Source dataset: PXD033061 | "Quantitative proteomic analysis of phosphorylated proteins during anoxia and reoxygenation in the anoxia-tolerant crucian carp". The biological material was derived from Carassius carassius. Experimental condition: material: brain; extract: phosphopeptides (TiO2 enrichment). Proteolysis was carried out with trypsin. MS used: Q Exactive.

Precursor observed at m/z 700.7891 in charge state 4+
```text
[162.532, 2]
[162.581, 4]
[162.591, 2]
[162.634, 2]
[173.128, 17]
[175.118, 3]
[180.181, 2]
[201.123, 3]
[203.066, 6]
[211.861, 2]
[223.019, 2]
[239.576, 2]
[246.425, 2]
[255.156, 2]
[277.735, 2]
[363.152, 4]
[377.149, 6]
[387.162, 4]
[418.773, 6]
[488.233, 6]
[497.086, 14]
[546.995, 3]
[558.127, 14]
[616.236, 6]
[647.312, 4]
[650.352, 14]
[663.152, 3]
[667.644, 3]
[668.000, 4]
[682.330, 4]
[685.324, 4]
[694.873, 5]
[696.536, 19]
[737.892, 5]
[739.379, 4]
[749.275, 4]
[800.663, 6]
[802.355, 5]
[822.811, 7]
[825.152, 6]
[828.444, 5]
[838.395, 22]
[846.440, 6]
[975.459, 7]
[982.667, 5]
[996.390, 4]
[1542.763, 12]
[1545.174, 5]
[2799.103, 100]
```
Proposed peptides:
1) DRDNDHSENNC[Carbamidomethyl]ASFYHGAWWYR (confidence 90%)
Monoisotopic mass: 2799.1269 Da
Error: +0.1 ppm
Share of listed intensity explained: 23%
Bonds covered: 7 of 21
Precursor neutral mass: 2799.127 Da
Peak labels: 838.395 y6, 696.536 p-NH3(4+), 975.459 y7, 822.811 b14-H2O(2+), 488.233 y7(2+), 377.149 b6(2+), 616.236 b5, 802.355 y12(2+), 749.275 b13-H2O(2+), 387.162 b3, 175.118 y1